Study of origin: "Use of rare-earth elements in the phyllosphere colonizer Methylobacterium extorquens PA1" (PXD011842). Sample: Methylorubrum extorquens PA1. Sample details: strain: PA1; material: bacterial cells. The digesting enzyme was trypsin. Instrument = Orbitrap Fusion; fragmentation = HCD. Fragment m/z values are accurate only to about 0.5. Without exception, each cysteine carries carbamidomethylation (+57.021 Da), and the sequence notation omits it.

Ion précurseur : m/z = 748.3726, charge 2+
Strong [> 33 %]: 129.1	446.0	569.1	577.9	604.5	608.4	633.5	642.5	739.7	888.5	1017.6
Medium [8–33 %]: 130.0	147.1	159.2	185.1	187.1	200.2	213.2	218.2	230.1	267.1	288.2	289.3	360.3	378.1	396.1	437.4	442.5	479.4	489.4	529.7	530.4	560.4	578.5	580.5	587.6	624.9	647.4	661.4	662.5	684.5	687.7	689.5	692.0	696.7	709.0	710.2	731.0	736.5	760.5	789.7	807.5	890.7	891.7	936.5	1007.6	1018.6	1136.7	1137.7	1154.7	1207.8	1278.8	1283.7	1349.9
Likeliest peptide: LVEHEQAEAEAAAK
Estimated confidence: almost certain, 99%
Competing matches: none
Molecular formula: C63H102N18O24
Error: -0.5 ppm
Matched intensity: 69%
Measured neutral mass: 1494.731 Da
Peak labels: 129.1 [y1-H2O] | 147.1 [y1] | 200.2 [y2-H2O] | 213.2 [b2] | 218.2 [y2] | 289.3 [y3] | 360.3 [y4] | 479.4 [b4] | 489.4 [y5] | 560.4 [y6] | 569.1 [b10^2+ or y11-H2O^2+] | 577.9 [y11^2+] | 580.5 [a5] | 604.5 [b11^2+] | 608.4 [b5] | 633.5 [y12-H2O^2+] | 642.5 [y12^2+] | 689.5 [y7] | 692.0 [y13^2+] | 736.5 [b6] | 739.7 [parent-H2O^2+] | 760.5 [y8] | 807.5 [b7] | 888.5 [y9] | 936.5 [b8] | 1007.6 [b9] | 1017.6 [y10] | 1018.6 [y10 M+1] | 1136.7 [b10 or y11-H2O] | 1154.7 [y11] | 1207.8 [b11] | 1278.8 [b12] | 1283.7 [y12] | 1349.9 [b13]